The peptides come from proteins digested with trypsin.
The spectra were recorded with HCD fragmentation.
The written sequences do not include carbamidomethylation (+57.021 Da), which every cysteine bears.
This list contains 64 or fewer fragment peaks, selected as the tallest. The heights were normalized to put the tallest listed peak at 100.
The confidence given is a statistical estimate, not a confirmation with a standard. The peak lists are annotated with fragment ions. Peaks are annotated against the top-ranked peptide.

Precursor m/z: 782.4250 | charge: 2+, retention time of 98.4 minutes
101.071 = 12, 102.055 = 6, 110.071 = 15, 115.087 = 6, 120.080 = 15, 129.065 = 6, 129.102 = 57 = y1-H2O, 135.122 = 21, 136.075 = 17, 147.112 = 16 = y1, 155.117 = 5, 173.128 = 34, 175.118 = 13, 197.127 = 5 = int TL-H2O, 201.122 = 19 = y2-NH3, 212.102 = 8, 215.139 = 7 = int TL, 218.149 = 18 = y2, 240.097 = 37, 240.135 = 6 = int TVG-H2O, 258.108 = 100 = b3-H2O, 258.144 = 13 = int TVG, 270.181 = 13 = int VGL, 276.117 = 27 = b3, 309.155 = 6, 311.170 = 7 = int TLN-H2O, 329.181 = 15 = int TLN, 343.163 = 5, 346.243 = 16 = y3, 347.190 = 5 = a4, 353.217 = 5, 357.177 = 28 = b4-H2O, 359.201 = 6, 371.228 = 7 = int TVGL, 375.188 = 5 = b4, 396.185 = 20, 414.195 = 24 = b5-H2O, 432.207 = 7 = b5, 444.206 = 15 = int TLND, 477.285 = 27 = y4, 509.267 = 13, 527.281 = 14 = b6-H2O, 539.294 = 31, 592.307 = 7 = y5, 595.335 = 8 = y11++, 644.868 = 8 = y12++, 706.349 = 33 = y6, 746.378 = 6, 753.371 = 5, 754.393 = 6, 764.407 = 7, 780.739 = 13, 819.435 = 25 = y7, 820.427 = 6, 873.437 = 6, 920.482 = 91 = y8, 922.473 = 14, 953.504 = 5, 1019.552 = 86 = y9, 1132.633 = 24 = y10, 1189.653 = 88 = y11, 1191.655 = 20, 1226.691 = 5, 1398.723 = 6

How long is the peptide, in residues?
Residue count: 15.

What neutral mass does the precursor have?
1562.835 Da, obtained as 2 × (m/z − 1.00728).

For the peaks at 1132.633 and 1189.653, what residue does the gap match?
A residue mass of 57.021, that of glycine (G), matches the observed gap of 57.020.

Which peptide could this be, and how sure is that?
SSTVGLVTLNDMKAK [99%]

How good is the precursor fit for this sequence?
The m/z should be 782.4242 in theory, so the error is +1.1 ppm.

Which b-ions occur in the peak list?
b3, b4 and b5.

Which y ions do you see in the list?
y1, y2, y3, y4, y5, y6, y7, y8, y9, y10, y11 and y12.